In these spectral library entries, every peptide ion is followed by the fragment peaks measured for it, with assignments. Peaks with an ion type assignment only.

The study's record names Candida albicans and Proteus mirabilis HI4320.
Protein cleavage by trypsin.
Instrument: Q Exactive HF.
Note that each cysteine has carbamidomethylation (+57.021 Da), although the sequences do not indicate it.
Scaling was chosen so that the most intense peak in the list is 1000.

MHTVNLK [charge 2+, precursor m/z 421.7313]
129.102   854 = y1-H2O; 130.087   700 = y1-NH3;
147.113   712 = y1; 173.128   265 = TV-CO internal;
200.140   219 = NL-CO internal; 201.123   214 = TV internal;
214.120   117 = VN internal; 221.104   179 = HT-H2O internal;
228.135   108 = NL internal; 239.113   251 = HT internal;
241.111   235 = a2; 260.196   267 = y2;
269.106   1000 = b2; 297.157   76 = TVN-H2O internal;
315.166   422 = TVN internal; 352.145   88 = b3-H2O;
357.214   122 = y3-NH3; 370.154   147 = b3;
374.240   294 = y3; 452.227   165 = HTVN internal;
473.310   136 = y4; 574.357   331 = y5;
711.411   88 = y6
ID confidence: 99%

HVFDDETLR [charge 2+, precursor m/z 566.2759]
120.081   1000 = Imm-F; 158.093   45 = y1-NH3;
175.119   183 = y1; 209.139   674 = a2;
237.135   228 = b2; 271.177   45 = y2-NH3;
288.203   69 = y2; 366.192   63 = b3-H2O;
389.250   60 = y3; 518.292   155 = y4;
633.322   151 = y5; 748.346   58 = y6;
895.414   324 = y7; 994.480   133 = y8
ID confidence: 99%

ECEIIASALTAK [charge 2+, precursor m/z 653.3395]
129.102   606 = y1-H2O; 147.113   496 = y1;
201.123   951 = y2-NH3; 218.150   266 = y2;
272.070   1000 = b2-H2O; 286.176   521 = ALT internal;
290.080   419 = b2; 319.197   518 = y3;
401.111   710 = b3-H2O; 661.390   695 = y7;
774.476   521 = y8
ID confidence: 99%

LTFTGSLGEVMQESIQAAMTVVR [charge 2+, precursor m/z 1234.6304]
120.081   945 = Imm-F; 175.119   766 = y1;
197.129   304 = b2-H2O; 201.123   162 = SL internal;
215.140   321 = b2; 221.129   269 = TF-CO internal;
231.114   198 = VM internal; 249.123   564 = TF internal;
274.188   278 = y2; 344.195   329 = b3-H2O;
373.256   225 = y3; 474.306   407 = y4;
589.301   366 = b6-H2O; 605.344   352 = y5;
676.380   555 = y6; 702.382   164 = b7-H2O;
747.420   618 = y7; 875.473   849 = y8;
988.554   258 = y9; 1075.595   836 = y10;
1204.637   573 = y11; 1315.666   206 = y12-NH3;
1332.690   579 = y12; 1463.730   1000 = y13;
1562.811   618 = y14; 1691.824   214 = y15;
1748.879   929 = y16
ID confidence: 99%